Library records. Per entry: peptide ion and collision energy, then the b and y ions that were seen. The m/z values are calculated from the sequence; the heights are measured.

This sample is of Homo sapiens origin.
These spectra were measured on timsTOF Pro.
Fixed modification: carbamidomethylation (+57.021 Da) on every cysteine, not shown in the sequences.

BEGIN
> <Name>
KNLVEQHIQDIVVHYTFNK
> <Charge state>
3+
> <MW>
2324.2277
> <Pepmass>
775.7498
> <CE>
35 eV
261.156,52 y2
405.201,53 y6++
408.224,24 y3
425.233,57 b7++
455.298,46 b4
481.775,75 b8++
504.269,46 y8++
509.272,53 y4
545.804,80 b9++
560.811,99 y9++
584.340,53 b5
603.317,51 b10++
659.859,81 b11++
672.335,41 y5
709.394,100 b12++
712.399,14 b6
738.896,57 y12++
758.928,39 b13++
807.425,65 y13++
809.394,52 y6
849.458,12 b7
871.455,46 y14++
908.462,45 y7
935.976,38 y15++
962.542,39 b8
985.510,95 y16++
1007.531,43 y8
1042.052,32 y17++
1090.068,13 b18++
1090.600,75 b9
1099.074,33 y18++
1235.642,11 y10
END

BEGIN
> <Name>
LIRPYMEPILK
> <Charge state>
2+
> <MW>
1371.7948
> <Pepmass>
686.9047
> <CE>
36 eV
260.197,47 y2
383.277,23 b3
470.334,100 y4
599.376,26 y5
643.393,49 b5
730.417,42 y6
774.433,21 b6
903.476,50 b7
990.533,58 y8
1000.528,35 b8
1113.613,20 b9
END

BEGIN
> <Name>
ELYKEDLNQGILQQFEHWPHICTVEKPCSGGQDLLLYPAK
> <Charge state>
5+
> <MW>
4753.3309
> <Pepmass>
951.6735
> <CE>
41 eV
315.203,48 y3
406.197,24 b3
478.266,24 y4
567.277,45 b9++
591.350,53 y5
595.788,100 b10++
652.330,40 b11++
759.885,37 y14++
772.901,34 b13++
778.362,37 b6
817.518,9 y7
888.453,22 y16++
891.446,40 b7
937.988,22 y17++
1043.516,41 b17++
1117.625,10 y10
1190.569,22 b10
1242.125,17 y22++
1303.653,26 b11
1310.153,76 b21++
END

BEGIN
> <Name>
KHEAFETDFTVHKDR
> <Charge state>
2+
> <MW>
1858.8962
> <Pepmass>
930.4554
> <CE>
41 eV
266.161,71 b2
290.146,54 y2
395.204,59 b3
418.241,68 y3
466.241,94 b4
555.300,100 y4
613.309,28 b5
654.368,34 y5
742.352,73 b6
755.416,48 y6
843.400,12 b7
902.484,54 y7
958.427,34 b8
1017.511,49 y8
1105.495,13 b9
1247.601,59 y10
1305.611,60 b11
1394.670,55 y11
1465.707,38 y12
END